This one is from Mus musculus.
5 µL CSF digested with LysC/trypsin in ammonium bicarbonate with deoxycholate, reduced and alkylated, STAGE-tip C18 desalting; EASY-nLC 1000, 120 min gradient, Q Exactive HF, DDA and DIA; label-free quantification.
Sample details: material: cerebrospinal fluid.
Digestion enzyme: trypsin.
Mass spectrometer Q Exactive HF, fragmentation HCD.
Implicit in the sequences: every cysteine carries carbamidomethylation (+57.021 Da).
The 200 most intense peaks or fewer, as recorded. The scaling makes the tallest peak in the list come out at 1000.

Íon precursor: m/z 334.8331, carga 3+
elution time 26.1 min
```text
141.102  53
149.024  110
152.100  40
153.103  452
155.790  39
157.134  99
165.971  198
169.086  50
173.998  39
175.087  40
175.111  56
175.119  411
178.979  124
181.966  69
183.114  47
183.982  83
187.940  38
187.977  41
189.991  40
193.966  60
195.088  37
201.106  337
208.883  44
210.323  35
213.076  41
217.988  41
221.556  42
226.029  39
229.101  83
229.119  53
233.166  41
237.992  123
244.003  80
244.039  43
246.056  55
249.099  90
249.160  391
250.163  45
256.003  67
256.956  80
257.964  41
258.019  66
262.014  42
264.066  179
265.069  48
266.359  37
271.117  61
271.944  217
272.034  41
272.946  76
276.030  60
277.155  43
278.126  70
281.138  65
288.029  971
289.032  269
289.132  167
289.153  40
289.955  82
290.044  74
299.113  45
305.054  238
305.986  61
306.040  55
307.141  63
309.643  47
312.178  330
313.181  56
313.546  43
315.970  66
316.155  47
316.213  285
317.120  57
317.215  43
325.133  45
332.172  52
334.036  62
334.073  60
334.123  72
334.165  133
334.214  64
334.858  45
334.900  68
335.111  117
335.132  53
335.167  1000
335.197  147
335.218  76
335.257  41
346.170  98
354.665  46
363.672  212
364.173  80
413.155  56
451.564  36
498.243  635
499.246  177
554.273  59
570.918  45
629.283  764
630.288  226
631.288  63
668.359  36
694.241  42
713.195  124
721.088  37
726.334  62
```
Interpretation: IYPMGEHR
Match probability: 95%
Formula: C44H67N13O12S; Monoisotopic mass: 1001.4753 Da; Mass error: +2.2 ppm; Matched intensity: 28%; Cleavages seen: 5 of 7; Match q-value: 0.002; Taxon: Mus musculus; Observed mass: 1001.477 Da; Order not fixed by the main ion series: I1-Y2, G5-E6
Assignments: y1 175.119 | y2 312.178 | y4 498.243 | y5 629.283 | y6 726.334 | y6^2 363.672 | b2 277.155 | y6-18^2 354.665 | a2 249.160 | a2 iso1 250.163 | y2 iso1 313.181 | y6^2 iso1 364.173 | y4 iso1 499.246 | y5 iso1 630.288 | y5 iso2 631.288